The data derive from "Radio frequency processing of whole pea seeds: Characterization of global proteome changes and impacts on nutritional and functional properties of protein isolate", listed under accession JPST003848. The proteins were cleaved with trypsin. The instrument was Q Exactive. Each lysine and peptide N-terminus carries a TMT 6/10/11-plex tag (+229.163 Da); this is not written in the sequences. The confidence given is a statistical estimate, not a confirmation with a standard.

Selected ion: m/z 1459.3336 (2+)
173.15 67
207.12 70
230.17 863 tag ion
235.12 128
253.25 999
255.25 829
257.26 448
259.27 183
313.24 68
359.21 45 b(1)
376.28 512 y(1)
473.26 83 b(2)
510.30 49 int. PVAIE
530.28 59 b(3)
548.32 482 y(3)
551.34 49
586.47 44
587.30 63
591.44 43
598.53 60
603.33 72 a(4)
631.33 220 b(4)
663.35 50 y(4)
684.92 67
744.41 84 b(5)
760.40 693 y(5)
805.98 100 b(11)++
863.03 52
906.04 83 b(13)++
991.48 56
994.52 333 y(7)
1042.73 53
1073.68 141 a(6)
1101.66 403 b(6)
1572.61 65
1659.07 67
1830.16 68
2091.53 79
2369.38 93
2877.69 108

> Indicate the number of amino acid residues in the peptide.
Number of residues: 21.

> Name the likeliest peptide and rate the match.
ENGTLKPVAIELSLPHPDGDK
Match confidence: confident

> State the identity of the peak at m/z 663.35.
The ion observed at m/z 663.35 is y(4). It represents the last 4 residues (DGDK), charge 1+.